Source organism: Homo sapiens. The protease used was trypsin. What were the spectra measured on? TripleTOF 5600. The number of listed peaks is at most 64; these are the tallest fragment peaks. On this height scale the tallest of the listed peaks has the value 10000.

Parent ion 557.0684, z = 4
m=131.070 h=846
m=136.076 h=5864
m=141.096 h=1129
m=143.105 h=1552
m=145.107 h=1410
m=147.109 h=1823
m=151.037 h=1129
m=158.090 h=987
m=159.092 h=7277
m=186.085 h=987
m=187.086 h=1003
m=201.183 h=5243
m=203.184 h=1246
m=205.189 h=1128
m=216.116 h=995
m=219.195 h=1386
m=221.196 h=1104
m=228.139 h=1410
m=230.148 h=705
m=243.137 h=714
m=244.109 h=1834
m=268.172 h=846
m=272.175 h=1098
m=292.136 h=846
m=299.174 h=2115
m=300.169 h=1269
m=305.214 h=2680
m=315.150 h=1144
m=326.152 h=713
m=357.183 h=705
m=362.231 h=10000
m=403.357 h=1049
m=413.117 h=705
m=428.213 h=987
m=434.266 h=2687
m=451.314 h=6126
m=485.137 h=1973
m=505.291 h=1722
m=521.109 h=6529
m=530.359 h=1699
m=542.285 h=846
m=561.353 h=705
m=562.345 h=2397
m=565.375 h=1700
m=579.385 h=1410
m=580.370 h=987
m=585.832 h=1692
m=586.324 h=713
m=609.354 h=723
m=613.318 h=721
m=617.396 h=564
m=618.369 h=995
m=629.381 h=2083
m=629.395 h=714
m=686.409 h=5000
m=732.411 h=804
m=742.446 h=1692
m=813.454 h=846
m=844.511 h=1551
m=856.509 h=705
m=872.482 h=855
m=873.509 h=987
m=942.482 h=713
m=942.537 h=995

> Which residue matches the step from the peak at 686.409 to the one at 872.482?
The spacing comes out at 186.073. That corresponds to tryptophan (W), residue mass 186.079.

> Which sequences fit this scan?
* [iTRAQ8plex]-GPVAGWINALEAYQK[iTRAQ8plex]	99%

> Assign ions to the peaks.
mz,ion
136.076,Y immonium
159.092,W immonium
305.214,intact tag
362.231,b1
428.213,internal NALE
451.314,y1
530.359,a3
562.345,y2-NH3
579.385,y2
629.395,b4
686.409,b5
742.446,y3
872.482,b6
942.537,y5

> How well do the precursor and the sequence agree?
The calculated value is m/z 557.0689, and the resulting error is -0.9 ppm.